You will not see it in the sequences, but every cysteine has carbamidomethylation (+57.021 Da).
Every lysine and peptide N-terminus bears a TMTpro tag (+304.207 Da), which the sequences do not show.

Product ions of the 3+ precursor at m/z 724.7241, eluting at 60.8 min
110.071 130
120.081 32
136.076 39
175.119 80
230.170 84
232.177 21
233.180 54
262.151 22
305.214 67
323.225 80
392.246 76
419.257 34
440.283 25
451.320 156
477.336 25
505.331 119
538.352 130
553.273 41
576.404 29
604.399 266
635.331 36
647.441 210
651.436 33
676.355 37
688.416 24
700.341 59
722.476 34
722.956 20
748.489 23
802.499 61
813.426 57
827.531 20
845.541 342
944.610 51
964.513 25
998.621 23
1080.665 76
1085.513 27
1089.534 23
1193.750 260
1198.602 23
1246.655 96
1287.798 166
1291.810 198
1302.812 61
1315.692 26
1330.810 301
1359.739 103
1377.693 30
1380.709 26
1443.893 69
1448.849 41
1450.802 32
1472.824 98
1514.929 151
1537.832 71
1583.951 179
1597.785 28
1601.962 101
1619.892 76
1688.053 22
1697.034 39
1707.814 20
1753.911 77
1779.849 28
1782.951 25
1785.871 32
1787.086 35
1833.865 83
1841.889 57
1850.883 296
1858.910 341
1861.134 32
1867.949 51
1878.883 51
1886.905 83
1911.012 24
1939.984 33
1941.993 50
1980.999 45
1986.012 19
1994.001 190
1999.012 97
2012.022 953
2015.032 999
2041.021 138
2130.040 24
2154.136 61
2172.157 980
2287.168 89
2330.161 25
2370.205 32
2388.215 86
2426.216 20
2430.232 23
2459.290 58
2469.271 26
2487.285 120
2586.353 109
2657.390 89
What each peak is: none
Putative IDs: no confident match
Observed mass: 2171.150 Da

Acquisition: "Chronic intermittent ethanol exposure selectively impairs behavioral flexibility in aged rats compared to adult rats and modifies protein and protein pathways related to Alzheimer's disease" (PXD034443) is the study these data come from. The sample comes from Rattus norvegicus. Sample details: material: hippocampus; time: aged (70 weeks old at start); tmt mix: ethanol gavage and water gavage rats; fraction: 16. The protease here was trypsin. Note that the instrument was Q Exactive HF.